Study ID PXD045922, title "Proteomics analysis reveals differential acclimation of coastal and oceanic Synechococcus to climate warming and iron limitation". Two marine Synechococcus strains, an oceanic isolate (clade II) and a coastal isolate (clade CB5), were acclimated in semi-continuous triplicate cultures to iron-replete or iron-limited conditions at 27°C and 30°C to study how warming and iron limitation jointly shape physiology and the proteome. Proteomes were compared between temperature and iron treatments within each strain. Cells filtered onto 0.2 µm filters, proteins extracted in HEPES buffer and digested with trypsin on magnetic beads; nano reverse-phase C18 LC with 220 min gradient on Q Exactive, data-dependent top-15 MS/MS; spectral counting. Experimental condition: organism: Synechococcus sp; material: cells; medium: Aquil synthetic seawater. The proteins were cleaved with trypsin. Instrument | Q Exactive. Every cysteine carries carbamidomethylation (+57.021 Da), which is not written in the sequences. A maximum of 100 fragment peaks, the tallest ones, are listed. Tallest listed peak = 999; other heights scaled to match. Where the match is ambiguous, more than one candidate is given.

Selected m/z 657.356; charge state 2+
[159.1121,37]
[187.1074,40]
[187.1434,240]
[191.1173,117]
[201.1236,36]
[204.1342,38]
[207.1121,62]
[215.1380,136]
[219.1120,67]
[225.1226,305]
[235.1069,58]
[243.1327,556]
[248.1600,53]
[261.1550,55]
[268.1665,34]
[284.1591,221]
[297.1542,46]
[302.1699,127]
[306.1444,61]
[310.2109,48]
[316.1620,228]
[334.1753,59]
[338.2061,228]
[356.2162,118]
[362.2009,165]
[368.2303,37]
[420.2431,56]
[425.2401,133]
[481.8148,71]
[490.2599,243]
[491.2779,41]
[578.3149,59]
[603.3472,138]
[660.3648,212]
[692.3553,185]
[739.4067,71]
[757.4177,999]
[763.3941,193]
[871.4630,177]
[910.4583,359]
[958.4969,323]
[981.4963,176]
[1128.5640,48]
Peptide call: (+42.01)-VTLSNPGLGATGGK
How sure: 99%
Other candidates: nothing close
Modifications: acetylation on the N-terminus | Molecular formula: C56H96N16O20 | Backbone bonds with an ion: 10 of 13 | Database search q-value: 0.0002 | Observed mass: 1312.697 Da
Fragment ions:
y2 204.1342
y3 261.1550
y4 362.2009
y6 490.2599
y7 603.3472
y8 660.3648
y9 757.4177
y10 871.4630
y11 958.4969
b2 243.1327
b3 356.2162
y2-17 187.1074
y9-18 739.4067
b2-18 225.1226
b3-18 338.2061
b4-18 425.2401
a2 215.1380
internal LS 201.1236
internal PGL 268.1665
internal TLS-18 284.1591
internal TLS 302.1699